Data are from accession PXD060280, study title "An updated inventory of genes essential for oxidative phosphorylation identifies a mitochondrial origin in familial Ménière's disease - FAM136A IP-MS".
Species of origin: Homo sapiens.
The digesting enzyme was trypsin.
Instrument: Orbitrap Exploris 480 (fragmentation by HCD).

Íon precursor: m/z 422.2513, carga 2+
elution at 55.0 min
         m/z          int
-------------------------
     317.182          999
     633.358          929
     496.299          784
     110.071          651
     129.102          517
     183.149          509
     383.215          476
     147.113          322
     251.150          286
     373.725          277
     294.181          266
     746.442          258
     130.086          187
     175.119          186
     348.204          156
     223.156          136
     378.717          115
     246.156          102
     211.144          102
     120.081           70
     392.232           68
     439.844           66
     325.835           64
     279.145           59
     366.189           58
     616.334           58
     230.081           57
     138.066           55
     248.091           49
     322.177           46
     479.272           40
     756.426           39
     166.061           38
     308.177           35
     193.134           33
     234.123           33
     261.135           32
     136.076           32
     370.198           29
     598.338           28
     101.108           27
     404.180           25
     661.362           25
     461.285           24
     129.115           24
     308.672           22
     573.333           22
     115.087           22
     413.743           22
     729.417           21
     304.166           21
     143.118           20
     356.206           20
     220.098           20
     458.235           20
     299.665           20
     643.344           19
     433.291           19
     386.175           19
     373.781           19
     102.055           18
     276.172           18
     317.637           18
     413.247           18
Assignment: PLHLHAR, probability 0.99
Modified residues: none | Molecular formula: C38H62N14O8 | Calculated mass: 842.4875 Da | Precursor mass error: +0.6 ppm | Share of listed intensity explained: 71% | Backbone bonds with an ion: 6 of 6 | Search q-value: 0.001 | Neutral mass: 842.488 Da | Cleavage: one end was not made by the enzyme | Residues the ladder does not order: none
Fragment assignments:
- 110.071: imm H
- 129.115: imm R
- 175.119: y1
- 183.149: a2
- 193.134: b2-H2O
- 211.144: b2
- 223.156: internal-LH-CO
- 246.156: y2
- 251.150: internal-LH
- 308.672: y5-NH3 2+
- 317.182: y5 2+
- 348.204: b3
- 366.189: y3-NH3
- 373.725: y6 2+
- 383.215: y3
- 413.247: p-H2O 2+
- 433.291: a4
- 461.285: b4
- 479.272: y4-NH3
- 496.299: y4
- 616.334: y5-NH3
- 633.358: y5
- 729.417: y6-NH3
- 746.442: y6